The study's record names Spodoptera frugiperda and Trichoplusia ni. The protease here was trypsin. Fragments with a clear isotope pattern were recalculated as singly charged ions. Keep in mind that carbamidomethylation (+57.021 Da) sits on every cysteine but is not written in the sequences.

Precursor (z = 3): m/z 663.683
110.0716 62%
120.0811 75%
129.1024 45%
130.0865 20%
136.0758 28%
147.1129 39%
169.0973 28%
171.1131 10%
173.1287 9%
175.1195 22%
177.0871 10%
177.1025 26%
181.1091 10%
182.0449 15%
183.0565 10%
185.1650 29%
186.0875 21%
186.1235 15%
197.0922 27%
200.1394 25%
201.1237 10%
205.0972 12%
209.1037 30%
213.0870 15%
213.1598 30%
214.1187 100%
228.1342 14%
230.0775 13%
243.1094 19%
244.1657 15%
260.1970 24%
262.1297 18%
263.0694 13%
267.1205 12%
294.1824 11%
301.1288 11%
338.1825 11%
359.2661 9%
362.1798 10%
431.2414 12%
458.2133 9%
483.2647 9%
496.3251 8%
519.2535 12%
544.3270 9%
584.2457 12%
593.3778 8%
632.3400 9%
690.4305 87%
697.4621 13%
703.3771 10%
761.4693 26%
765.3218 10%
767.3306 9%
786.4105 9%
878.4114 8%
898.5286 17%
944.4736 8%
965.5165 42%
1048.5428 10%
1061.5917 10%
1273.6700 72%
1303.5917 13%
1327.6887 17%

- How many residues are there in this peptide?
  Peptide length = 18 residues.

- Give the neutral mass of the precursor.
  The expression (m/z − 1.00728) × 3 evaluates to 1988.027 Da.

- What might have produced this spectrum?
  VNLGQGFPDYHAPPHVLK
Assignment confidence: very high

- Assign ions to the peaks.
  147.1129,y(1)
260.1970,y(2)
359.2661,y(3)
496.3251,y(4)
593.3778,y(5)
690.4305,y(6)
761.4693,y(7)
898.5286,y(8)
1061.5917,y(9)
1273.6700,y(11)
214.1187,b(2)
129.1024,y(1)-H2O
130.0865,y(1)-NH3
197.0922,b(2)-NH3
186.1235,a(2)
169.0973,AP internal
171.1131,LG internal
177.1025,GF-CO internal
181.1091,HA-CO internal
185.1650,VL-CO internal
186.0875,GQ internal
200.1394,NL-CO internal
205.0972,GF internal
209.1037,HA internal
213.0870,PD internal
213.1598,VL internal
228.1342,NL internal
243.1094,GQG internal
301.1288,YH internal
431.2414,PPHV internal
544.3270,PPHVL internal
584.2457,PDYHA internal
110.0716,imm H
120.0811,imm F
136.0758,imm Y